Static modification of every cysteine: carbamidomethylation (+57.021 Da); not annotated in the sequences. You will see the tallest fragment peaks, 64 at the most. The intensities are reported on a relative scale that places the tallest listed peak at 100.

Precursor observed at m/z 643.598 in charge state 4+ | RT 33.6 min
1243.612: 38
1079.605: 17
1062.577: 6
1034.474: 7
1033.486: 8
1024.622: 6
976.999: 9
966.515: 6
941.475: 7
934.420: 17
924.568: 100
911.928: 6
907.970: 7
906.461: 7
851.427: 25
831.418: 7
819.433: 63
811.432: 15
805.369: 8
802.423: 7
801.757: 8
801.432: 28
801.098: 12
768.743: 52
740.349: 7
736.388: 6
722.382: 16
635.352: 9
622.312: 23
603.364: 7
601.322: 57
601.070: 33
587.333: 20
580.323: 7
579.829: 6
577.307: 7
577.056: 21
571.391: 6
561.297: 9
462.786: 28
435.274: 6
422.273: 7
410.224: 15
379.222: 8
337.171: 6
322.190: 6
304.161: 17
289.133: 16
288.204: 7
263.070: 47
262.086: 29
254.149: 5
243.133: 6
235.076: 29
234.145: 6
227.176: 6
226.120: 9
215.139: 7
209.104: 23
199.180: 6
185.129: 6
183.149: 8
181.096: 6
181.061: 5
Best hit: AVPPGVVHLGICKPLVEDEKEER - very strong, 99%
Mods: only the fixed ones
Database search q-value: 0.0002
Protein: InaD-like protein (Patj, Q63ZW7)
Residues: 761-783
Order not fixed by the main ion series: A1-V2, G5-H8, G10-K13, P14-L15, D18-E19, K20-E21, E22-R23
What each peak is:
m/z 304.161: y2
m/z 561.297: y4
m/z 805.369: y6
m/z 934.420: y7
m/z 1033.486: y8
m/z 1243.612: y10
m/z 622.312: y10^2
m/z 851.427: y14^2
m/z 907.970: y15^2
m/z 736.388: y19^3
m/z 768.743: y20^3
m/z 801.098: y21^3
m/z 601.070: y21^4
m/z 379.222: b8^2
m/z 254.149: int(PGV)
m/z 587.333: int(PPGVVH)
m/z 603.364: int(PGVVHL)
m/z 601.322: y21^4+i
m/z 801.432: y21^3+i

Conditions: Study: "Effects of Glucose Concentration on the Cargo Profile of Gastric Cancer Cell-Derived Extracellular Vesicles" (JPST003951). In terms of species, the sample is from Mus musculus. Cleavage enzyme: trypsin. Note that the instrument was Q Exactive.